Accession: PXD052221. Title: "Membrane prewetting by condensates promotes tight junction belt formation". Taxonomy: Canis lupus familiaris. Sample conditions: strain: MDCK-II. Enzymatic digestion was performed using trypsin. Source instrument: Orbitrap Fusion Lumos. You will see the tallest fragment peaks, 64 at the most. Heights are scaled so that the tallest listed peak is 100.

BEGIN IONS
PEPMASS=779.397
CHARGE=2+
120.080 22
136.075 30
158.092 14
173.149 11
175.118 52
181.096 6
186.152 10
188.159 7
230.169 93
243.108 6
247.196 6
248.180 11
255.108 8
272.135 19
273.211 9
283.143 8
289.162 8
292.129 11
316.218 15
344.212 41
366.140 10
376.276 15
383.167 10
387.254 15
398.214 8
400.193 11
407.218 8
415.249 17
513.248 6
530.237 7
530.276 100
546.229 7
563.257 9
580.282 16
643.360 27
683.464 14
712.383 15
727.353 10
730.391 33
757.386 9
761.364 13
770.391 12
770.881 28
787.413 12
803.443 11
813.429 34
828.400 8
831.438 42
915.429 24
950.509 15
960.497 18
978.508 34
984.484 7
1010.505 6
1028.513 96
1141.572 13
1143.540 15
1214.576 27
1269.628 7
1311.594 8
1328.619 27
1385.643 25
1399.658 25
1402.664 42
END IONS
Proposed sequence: (tmt)-NADLSTFYQNR (99%)
Elemental formula: C65[13C]4H105N18[15N]O22 | Monoisotopic mass: 1556.7786 Da | Backbone bonds with an ion: 10 of 10 | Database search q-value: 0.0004
Identified fragments:
120.080  imm F
136.075  imm Y
158.092  y1-NH3
175.118  y1
230.169  whole tag
243.108  int QN
272.135  y2-NH3
289.162  y2
292.129  int YQ
316.218  a1
344.212  b1
387.254  a2
400.193  y3-NH3
415.249  b2
513.248  b3-NH3
530.276  b3
563.257  y4-NH3
580.282  y4
643.360  b4
712.383  b5-H2O
727.353  y5
730.391  b5
770.391  precursor-H2O++
770.881  precursor-NH3++
803.443  a6
813.429  b6-H2O
828.400  y6
831.438  b6
915.429  y7
950.509  a7
960.497  b7-H2O
978.508  b7
1010.505  y8-H2O
1028.513  y8
1141.572  b8
1143.540  y9
1214.576  y10
1269.628  b9